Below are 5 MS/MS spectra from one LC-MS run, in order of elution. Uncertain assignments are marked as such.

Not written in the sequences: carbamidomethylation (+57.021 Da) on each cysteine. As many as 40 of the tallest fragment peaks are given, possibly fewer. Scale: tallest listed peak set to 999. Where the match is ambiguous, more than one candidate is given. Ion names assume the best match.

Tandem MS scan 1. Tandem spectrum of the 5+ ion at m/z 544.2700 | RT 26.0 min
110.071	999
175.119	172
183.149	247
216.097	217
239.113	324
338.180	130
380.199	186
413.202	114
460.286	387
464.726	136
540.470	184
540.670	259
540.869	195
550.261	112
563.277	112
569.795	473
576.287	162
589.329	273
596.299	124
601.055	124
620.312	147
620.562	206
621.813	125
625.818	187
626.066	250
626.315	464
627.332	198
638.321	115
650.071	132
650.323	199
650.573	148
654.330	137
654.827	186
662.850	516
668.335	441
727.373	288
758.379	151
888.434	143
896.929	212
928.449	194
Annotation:
  110.071 immonium H
  175.119 y1
  239.113 int TH
  380.199 y10(3+)
  413.202 int PISD
  460.286 y4
  464.726 y8(2+)
  540.670 precursor-18(5+)
  540.869 precursor-17(5+)
  550.261 int PISDH
  569.795 y10(2+)
  589.329 y5
  626.315 b16(3+)
  638.321 y11(2+)
  928.449 y8
ID: (+42.01)-QRADPPKTHMTHHPISDHEATLR (confidence 90%)

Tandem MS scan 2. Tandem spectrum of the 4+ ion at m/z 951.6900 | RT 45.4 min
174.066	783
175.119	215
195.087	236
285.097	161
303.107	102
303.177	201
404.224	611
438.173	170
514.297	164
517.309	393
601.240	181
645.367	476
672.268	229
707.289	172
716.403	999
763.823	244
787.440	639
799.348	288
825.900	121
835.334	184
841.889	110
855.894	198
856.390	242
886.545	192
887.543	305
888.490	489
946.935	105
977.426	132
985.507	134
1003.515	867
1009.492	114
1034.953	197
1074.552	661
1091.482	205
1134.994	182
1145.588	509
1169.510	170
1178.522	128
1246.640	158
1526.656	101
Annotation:
  175.119 y1
  303.177 y2
  404.224 y3
  517.309 y4
  601.240 b11(2+)
  645.367 y5
  716.403 y6
  787.440 y7
  888.490 y8
  985.507 y9-18
  1003.515 y9
  1074.552 y10
  1145.588 y11
  1246.640 y12
ID: GYDQ(+0.98)SAYDGKDYIALNEHLRSCTAADTAAQITQR (confidence 45%); GYDQSAYDGKDYIALN(+0.98)EHLRSCTAADTAAQITQR (confidence 35%); GYDQSAYDGKDYIALNEHLRSCTAADTAAQITQR isolated at M+1 (confidence 10%)

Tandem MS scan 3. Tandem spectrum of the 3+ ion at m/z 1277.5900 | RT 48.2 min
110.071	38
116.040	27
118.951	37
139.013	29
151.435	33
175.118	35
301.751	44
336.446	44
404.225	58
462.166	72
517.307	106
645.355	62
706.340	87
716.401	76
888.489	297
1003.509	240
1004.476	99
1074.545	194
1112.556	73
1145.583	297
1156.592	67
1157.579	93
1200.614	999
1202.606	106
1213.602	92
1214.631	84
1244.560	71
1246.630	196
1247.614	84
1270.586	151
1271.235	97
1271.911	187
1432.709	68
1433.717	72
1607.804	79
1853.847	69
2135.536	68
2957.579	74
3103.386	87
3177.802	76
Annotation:
  110.071 immonium H
  175.118 y1
  404.225 y3
  517.307 y4
  716.401 y6
  888.489 y8
  1003.509 y9
  1074.545 y10
  1145.583 y11
  1246.630 y12
  1271.911 precursor-17(3+)
  1432.709 y13
  1433.717 y13 13C
ID: (+43.01)-GYHQDAYDGKDYIALNEDLSSWTAADTAAQITQR (confidence 90%)

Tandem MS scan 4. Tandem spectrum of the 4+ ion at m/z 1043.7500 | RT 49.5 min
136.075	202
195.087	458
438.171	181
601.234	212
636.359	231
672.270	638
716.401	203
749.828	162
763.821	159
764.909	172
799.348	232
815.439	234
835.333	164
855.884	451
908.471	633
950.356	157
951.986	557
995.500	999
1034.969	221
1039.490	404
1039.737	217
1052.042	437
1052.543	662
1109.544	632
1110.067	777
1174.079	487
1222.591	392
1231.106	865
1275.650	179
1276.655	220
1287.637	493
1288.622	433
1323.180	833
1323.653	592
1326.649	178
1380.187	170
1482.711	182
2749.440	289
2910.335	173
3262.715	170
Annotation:
  136.075 immonium Y
  195.087 b2
  438.171 b4
  601.234 b5
  672.270 b6
  763.821 b13(2+)
  799.348 b14(2+)
  835.333 b7
  855.884 b15(2+)
  950.356 b8
  995.500 y17(2+)
  1052.042 y18(2+)
  1052.543 y18(2+) 13C
  1174.079 y20(2+)
  1222.591 y21-17(2+)
  1231.106 y21(2+)
  1287.637 y22(2+)
  1323.180 y23(2+)
ID: GHDQYAYDGKDYIALNEDLRSWTAADTAAQITQRKW isolated at M+1 (confidence 65%); GHDQYAYDGKDYIALN(+0.98)EDLRSWTAADTAAQITQRKW (confidence 15%); GHDQYAYDGKDYIALNEDLRSWTAADTAAQITQ(+0.98)RKW (confidence 5%)

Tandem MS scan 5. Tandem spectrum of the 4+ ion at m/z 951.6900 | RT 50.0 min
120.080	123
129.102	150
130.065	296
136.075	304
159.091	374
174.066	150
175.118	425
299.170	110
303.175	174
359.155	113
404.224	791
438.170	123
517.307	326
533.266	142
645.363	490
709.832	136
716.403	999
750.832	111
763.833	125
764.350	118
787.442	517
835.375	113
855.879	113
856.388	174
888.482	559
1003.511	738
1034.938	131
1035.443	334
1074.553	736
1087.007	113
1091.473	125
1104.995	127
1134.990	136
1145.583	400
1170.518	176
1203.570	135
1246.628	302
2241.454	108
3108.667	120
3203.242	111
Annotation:
  136.075 immonium Y
  175.118 y1
  303.175 y2
  359.155 int TAAD
  404.224 y3
  517.307 y4
  645.363 y5
  716.403 y6
  787.442 y7
  888.482 y8
  1003.511 y9
  1074.553 y10
  1145.583 y11
  1246.628 y12
ID: GYDQSAYDGKDYIALN(+0.98)EHLRSCTAADTAAQITQR (confidence 30%); GYDQSAYDGKDYIALNEHLRSCTAADTAAQITQR isolated at M+1 (confidence 30%); GYDQ(+0.98)SAYDGKDYIALNEHLRSCTAADTAAQITQR (confidence 25%)

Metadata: Sample source (organism): Homo sapiens. Fragmentation by HCD.